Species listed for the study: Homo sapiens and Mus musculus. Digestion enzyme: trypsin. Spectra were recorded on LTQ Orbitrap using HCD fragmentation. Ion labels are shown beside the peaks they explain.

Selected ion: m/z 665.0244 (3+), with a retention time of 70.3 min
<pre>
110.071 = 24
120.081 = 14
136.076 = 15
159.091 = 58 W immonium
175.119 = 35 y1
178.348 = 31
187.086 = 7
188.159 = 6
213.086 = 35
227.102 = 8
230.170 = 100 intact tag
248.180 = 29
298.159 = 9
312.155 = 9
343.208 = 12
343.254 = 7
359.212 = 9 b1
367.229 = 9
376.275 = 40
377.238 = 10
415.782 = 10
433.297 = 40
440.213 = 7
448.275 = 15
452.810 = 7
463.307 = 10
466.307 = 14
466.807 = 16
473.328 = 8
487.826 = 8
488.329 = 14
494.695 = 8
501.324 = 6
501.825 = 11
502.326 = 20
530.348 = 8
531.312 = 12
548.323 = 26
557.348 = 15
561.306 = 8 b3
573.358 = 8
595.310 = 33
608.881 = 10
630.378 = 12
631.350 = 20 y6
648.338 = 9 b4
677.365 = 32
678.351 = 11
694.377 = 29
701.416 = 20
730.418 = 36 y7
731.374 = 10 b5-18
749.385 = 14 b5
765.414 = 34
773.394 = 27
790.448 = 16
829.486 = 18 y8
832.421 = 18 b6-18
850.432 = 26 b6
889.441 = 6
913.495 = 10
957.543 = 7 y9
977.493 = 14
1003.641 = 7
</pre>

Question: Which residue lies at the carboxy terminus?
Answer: R, that is, arginine.

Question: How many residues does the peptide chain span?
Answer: The peptide is 16 residues long.

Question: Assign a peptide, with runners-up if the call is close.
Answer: [TMT6plex]-ETTSTTWQVVSQAVAR
Estimated probability: 99%
Another precursor seems to contribute: [TMT6plex]-FAM[Oxidation]VAPDVQIEDGK[TMT6plex]/3 at m/z 665.36, with y1 at 376.28 | y2 at 433.30 | b2 at 448.28 | y3 at 548.32 | b3 at 595.31 | y4 at 677.37 | b4 at 694.38 | b5 at 765.41 | y5 at 790.45 | b7 at 977.49